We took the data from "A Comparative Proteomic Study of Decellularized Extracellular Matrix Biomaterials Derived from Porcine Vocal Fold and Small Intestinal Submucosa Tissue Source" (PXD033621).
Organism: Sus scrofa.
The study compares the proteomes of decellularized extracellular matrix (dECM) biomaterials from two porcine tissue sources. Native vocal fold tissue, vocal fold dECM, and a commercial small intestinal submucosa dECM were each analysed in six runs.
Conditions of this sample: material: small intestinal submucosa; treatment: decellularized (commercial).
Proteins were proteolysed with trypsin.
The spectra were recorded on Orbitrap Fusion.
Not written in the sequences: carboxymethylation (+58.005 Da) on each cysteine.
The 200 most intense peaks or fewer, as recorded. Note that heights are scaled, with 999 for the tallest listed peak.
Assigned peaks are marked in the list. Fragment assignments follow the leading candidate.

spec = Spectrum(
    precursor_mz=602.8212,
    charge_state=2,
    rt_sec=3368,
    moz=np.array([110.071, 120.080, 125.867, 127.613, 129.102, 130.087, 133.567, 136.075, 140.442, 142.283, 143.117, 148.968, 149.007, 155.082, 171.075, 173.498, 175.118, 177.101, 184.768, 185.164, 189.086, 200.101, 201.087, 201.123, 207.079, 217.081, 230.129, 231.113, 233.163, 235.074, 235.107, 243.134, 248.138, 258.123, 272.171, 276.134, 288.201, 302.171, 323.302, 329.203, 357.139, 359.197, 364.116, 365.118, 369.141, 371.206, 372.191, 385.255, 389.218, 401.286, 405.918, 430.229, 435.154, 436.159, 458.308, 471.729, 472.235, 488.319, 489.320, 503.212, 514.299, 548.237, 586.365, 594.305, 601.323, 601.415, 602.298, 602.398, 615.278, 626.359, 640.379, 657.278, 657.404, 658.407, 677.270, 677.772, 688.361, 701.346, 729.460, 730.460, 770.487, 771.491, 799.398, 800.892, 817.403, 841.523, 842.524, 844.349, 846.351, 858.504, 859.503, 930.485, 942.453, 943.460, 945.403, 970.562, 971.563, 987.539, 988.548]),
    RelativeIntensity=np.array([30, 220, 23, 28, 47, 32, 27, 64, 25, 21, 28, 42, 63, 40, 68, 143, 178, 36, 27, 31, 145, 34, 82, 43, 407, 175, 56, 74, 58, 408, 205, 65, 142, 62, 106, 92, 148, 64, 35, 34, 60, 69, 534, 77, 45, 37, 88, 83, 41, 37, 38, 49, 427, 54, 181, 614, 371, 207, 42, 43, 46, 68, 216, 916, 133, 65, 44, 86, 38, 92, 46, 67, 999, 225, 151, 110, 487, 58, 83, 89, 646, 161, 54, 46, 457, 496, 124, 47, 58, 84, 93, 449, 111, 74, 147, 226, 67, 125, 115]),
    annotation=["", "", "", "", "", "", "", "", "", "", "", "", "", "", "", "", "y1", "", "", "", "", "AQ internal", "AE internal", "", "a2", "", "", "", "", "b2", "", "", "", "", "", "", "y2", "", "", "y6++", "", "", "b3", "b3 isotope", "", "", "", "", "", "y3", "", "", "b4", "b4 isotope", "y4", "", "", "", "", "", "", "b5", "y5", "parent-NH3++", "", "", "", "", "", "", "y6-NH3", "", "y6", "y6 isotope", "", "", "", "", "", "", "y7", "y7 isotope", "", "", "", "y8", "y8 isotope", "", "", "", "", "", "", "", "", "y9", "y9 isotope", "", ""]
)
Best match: M[Dioxidation]AEAIAQGLIR (prob. 0.85)
Molecular formula: C50H89N15O17S; Calculated monoisotopic mass: 1203.6282 Da; Precursor mass error: -0.3 ppm; Bonds covered: 9 of 10; Protein: Pyrroline-5-carboxylate reductase (PYCR3, A0A8D0PAM0); Taxon: Sus scrofa; Neutral mass: 1203.628 Da; Order taken from the database: M1-A2